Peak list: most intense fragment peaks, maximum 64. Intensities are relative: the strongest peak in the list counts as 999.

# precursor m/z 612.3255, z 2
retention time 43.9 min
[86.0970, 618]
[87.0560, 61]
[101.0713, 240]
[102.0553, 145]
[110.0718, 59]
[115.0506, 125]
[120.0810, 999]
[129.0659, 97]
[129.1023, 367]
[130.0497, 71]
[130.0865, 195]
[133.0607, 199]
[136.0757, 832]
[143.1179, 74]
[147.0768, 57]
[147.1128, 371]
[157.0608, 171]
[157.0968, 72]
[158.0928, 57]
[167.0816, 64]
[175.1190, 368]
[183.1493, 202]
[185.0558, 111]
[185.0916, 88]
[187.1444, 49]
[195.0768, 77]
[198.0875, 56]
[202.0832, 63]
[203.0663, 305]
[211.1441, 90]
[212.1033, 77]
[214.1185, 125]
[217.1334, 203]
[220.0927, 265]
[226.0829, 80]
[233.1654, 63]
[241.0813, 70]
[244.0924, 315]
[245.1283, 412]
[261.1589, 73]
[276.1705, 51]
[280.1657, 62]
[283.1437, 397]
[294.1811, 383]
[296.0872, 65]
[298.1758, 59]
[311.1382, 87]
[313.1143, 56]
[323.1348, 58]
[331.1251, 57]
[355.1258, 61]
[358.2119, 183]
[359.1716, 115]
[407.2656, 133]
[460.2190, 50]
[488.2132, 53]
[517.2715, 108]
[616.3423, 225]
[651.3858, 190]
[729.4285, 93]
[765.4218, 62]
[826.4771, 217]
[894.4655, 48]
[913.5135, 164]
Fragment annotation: L/I immonium = 86.0970, N immonium = 87.0560, F immonium = 120.0810, Y immonium = 136.0757, y1-NH3+ = 158.0928, y1+ = 175.1190, int. SPI-H2O = 280.1657, a2+ = 283.1437, int. SPI = 298.1758, b2+ = 311.1382, y4+ = 517.2715, y5+ = 616.3423, y6+ = 729.4285, y7+ = 826.4771, y8+ = 913.5135
Proposed peptides:
1) FYSPIVNIDR - 99%
Mods: none
Formula: C57H86N14O16
Calculated mass: 1222.6346 Da
Precursor mass error: +1.5 ppm
Order not fixed by the main ion series: F1-Y2, N7-D9

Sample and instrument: The digesting enzyme was trypsin. Fragmentation used: HCD.